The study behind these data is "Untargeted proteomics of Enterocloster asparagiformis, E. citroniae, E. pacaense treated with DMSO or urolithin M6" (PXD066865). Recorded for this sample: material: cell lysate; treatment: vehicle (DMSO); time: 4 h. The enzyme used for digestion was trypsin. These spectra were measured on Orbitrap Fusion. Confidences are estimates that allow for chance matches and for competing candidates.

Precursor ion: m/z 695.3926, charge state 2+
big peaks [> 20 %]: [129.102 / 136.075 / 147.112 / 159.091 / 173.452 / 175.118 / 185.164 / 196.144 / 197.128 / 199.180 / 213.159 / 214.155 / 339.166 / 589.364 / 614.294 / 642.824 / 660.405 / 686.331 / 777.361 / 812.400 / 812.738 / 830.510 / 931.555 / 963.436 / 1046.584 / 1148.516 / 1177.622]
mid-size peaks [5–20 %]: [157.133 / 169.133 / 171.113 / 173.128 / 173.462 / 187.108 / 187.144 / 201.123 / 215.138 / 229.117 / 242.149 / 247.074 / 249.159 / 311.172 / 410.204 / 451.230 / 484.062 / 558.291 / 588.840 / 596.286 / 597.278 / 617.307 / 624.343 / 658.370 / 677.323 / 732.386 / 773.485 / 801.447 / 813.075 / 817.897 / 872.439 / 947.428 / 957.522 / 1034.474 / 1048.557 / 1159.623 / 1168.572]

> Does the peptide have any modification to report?
None to report.

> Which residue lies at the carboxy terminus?
Arginine [R].

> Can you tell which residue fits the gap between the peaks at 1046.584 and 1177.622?
The difference is 131.038, which corresponds to methionine (M), residue mass 131.040.

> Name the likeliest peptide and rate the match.
VLMDTGIASTLIR (0.90) / VLMDTGIASTIIR (0.10)

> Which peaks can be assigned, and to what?
175.118,y1
185.164,a2
213.159,b2
242.149,int. GIA
589.364,y5
660.405,y6
773.485,y7
830.510,y8
931.555,y9
1046.584,y10
1159.623,y11-H2O
1177.622,y11

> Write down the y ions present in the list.
y1, y5, y6, y7, y8, y9, y10 and y11.

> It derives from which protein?
Citrate transporter (ABID13_002768, A0A3E2VK91, Enterocloster citroniae), residues 100 to 112 (not unique: other genes encoding it, 2).